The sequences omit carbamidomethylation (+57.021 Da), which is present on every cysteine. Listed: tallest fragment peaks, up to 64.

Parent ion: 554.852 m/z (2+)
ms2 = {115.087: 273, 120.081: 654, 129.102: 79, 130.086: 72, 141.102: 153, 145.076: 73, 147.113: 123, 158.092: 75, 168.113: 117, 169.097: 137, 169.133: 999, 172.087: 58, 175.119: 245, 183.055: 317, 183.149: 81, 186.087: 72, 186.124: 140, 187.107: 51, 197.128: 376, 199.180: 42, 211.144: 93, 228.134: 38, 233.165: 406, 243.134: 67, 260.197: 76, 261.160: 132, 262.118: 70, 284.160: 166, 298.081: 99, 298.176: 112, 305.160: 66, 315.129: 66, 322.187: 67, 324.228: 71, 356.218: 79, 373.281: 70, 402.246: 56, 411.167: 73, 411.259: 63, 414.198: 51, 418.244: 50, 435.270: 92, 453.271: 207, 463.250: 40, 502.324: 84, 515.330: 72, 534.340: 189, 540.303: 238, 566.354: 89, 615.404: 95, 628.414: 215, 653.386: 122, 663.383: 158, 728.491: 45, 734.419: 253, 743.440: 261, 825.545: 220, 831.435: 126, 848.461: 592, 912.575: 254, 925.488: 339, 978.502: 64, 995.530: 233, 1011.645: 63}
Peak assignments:
147.113,y1
260.197,y2
373.281,y3
502.324,y4
615.404,y5
728.491,y6
825.545,y7
912.575,y8
1011.645,y9
197.128,b2
284.160,b3
129.102,y1-H2O
130.086,y1-NH3
169.133,a2
298.176,internal SPI
324.228,internal PII
356.218,internal IIE
411.259,internal SPII
453.271,internal PIIE
566.354,internal PIIEI
Candidate peptides:
- PVSPIIEILK, 99%
Modifications: none
Chemical formula: C53H93N11O14
Calculated mass: 1107.6903 Da
Matched intensity: 33%
Bond coverage: 9 of 9
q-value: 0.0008
Neutral mass: 1107.689 Da
Residues the ladder does not order: none

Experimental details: Organisms in this study: Spodoptera frugiperda and Trichoplusia ni. Sample conditions: strain: Sf21; material: cells; extract: tryptic peptides, high pH reversed-phase prefractionated; method: MaxQuant Andromeda peak list, HCD FTMS. The enzyme used for digestion was trypsin. Fragment m/z values are singly charged equivalents where a charge could be assigned, and as recorded otherwise.